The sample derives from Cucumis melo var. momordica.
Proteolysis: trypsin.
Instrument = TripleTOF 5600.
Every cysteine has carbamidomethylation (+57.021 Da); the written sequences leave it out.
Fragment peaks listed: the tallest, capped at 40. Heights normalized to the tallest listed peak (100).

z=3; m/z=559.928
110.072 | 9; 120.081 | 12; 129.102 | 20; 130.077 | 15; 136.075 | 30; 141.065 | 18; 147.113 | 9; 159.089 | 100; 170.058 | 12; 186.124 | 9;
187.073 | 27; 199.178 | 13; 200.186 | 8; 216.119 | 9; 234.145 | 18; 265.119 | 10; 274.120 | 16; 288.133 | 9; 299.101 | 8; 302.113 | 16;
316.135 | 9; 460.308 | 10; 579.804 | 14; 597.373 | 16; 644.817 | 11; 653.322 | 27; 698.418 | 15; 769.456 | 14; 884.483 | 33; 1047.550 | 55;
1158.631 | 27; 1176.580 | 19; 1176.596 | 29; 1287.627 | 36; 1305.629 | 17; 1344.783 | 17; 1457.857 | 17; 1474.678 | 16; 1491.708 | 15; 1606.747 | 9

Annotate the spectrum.
110.072 (imm H) | 129.102 (y1-H2O) | 136.075 (imm Y) | 147.113 (y1) | 187.073 (b2) | 234.145 (y2) | 274.120 (DW-CO internal) | 302.113 (DW internal) | 460.308 (y4) | 579.804 (y10-H2O++) | 597.373 (y5) | 644.817 (y11-NH3++) | 653.322 (y11++) | 698.418 (y6) | 769.456 (y7) | 884.483 (y8) | 1047.550 (y9) | 1176.596 (y10) | 1287.627 (y11-H2O) | 1305.629 (y11) | 1474.678 (y12-NH3) | 1491.708 (y12) | 1606.747 (y13)

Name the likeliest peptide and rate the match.
ADWEEYDATHLISK, 99%

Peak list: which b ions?
b2.

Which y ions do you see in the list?
y1, y2, y4, y5, y6, y7, y8, y9, y10, y11, y12 and y13.

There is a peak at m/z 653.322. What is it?
That peak, m/z 653.322, is y11++: the last 11 residues (EEYDATHLISK), charge 2+.